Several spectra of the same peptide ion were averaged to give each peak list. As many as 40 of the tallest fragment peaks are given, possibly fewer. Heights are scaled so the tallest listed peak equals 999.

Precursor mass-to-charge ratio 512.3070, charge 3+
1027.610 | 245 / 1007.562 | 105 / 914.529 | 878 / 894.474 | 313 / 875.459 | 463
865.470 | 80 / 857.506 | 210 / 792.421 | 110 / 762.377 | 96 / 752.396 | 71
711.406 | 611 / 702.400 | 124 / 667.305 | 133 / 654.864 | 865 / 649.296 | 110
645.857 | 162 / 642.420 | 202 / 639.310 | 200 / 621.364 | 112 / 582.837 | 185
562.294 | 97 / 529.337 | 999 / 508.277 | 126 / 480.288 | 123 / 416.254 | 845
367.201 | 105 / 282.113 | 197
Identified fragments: 416.25 = y4, 529.34 = y5, 642.42 = y6, 857.51 = y9, 914.53 = y10, 1027.61 = y11, 582.84 = y12²⁺, 654.86 = y14²⁺, 711.41 = y15²⁺, 508.28 = b5, 621.36 = b6, 792.42 = b9, 645.86 = y14-H2O²⁺, 702.40 = y15-H2O²⁺, 875.46 = b10-H2O, 480.29 = a5, 282.11 = internal GSH
Sequence: IIGSHLGGGTILGLAR - high
Modified residues: none
Chemical formula: C68H119N21O19
Theoretical neutral mass: 1533.8991 Da
Explained intensity: 83%
Order taken from the database: G3-S4, G13-R16

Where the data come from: The biological source of the sample is Zea mays. Peptide fragmentation: CID.